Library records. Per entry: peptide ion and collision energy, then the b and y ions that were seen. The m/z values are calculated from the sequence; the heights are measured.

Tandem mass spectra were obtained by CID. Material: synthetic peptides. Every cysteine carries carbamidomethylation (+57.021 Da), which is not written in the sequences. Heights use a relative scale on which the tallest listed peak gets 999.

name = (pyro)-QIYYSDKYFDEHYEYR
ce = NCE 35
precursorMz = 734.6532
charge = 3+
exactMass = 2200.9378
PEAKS
338.182 539 <y2> / 384.177 170 <y5^2> / 388.187 110 <b3> / 441.206 30 <b7^2> / 448.698 260 <y6^2> / 467.225 160 <y3> / 506.212 80 <y7^2> / 522.737 10 <b8^2>
551.250 120 <b4> / 579.746 60 <y8^2> / 630.288 659 <y4> / 638.282 50 <b5> / 653.785 20 <b10^2> / 661.278 250 <y9^2> / 718.306 20 <b11^2> / 725.325 180 <y10^2>
753.309 10 <b6> / 767.347 180 <y5> / 782.839 230 <y11^2> / 786.836 230 <b12^2> / 826.355 999 <y12^2> / 868.367 100 <b13^2> / 896.390 120 <y6> / 907.886 470 <y13^2>
932.889 589 <b14^2> / 989.418 140 <y14^2> / 1011.417 100 <y7> / 1014.420 40 <b15^2> / 1044.467 70 <b8> / 1045.960 40 <y15^2> / 1158.485 80 <y8> / 1191.536 20 <b9>
1306.563 350 <b10> / 1321.548 60 <y9> / 1435.605 40 <b11>

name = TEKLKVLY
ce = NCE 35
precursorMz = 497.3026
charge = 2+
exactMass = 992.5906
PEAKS
182.081 430 <y1> / 231.098 290 <b2> / 295.165 270 <y2> / 350.224 20 <b6^2> / 359.193 80 <b3> / 382.257 350 <y6^2> / 394.234 50 <y3> / 406.766 999 <b7^2>
446.779 200 <y7^2> / 472.277 220 <b4> / 522.329 220 <y4> / 600.372 150 <b5> / 635.413 440 <y5> / 699.440 310 <b6> / 763.508 709 <y6> / 812.524 519 <b7>
892.550 20 <y7>

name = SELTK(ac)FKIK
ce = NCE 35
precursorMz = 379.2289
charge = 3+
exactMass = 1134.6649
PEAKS
217.082 160 <b2> / 330.166 10 <b3> / 353.237 10 <y5^2> / 403.760 110 <y6^2> / 460.302 999 <y7^2> / 495.287 20 <b8^2> / 524.824 50 <y8^2>

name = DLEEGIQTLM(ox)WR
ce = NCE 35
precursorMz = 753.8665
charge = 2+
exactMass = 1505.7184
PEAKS
229.118 26 <b2> / 358.161 77 <b3> / 361.198 307 <y2> / 425.716 26 <y6^2> / 482.258 13 <y7^2> / 487.203 102 <b4> / 508.234 679 <y3> / 510.768 51 <y8^2>
544.225 115 <b5> / 575.290 77 <y9^2> / 621.318 346 <y4> / 639.811 346 <y10^2> / 657.309 704 <b6> / 696.353 141 <y11^2> / 722.365 679 <y5> / 785.368 179 <b7>
850.424 999 <y6> / 886.415 192 <b8> / 963.508 179 <y7> / 999.499 307 <b9> / 1020.530 346 <y8> / 1146.535 295 <b10> / 1149.572 205 <y9> / 1278.615 26 <y10>
1332.614 154 <b11>

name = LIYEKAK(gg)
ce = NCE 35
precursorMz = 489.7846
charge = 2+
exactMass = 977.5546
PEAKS
227.175 210 <b2> / 261.156 40 <y1> / 376.701 110 <y5^2> / 390.239 40 <b3> / 433.243 70 <y6^2> / 460.288 110 <y3> / 519.281 30 <b4> / 589.330 140 <y4>
647.376 20 <b5> / 718.413 20 <b6> / 752.394 999 <y5> / 865.478 30 <y6>

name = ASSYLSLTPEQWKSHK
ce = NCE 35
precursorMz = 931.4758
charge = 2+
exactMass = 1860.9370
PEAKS
371.204 47 <y3> / 409.172 12 <b4> / 499.299 35 <y4> / 520.270 24 <y8^2> / 522.256 24 <b5> / 570.793 24 <y9^2> / 609.288 24 <b6> / 670.852 71 <y11^2>
685.378 82 <y5> / 722.372 35 <b7> / 727.394 71 <y12^2> / 746.378 12 <b13^2> / 789.894 118 <b14^2> / 808.925 129 <y13^2> / 813.437 59 <y6> / 823.420 82 <b8>
852.441 82 <y14^2> / 858.423 670 <b15^2> / 895.957 106 <y15^2> / 942.479 24 <y7> / 1039.532 999 <y8> / 1049.515 12 <b10> / 1140.580 552 <y9> / 1177.573 12 <b11>
1253.664 165 <y10> / 1340.696 294 <y11> / 1363.653 35 <b12> / 1453.780 59 <y12> / 1491.748 35 <b13> / 1578.780 35 <b14>

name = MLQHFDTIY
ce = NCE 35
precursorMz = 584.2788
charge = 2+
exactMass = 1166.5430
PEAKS
182.081 270 <y1> / 245.132 20 <b2> / 295.165 60 <y2> / 396.213 20 <y3> / 437.200 90 <b7^2> / 493.742 569 <b8^2> / 510.249 30 <b4> / 511.240 20 <y4>
657.318 20 <b5> / 658.308 20 <y5> / 772.345 80 <b6> / 795.367 20 <y6> / 873.392 310 <b7> / 923.426 20 <y7> / 986.476 999 <b8>

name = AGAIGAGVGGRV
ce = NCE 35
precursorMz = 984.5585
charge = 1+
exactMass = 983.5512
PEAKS
597.336 154 <b8> / 672.379 154 <y8> / 785.463 154 <y9> / 856.500 154 <y10> / 867.480 999 <b11>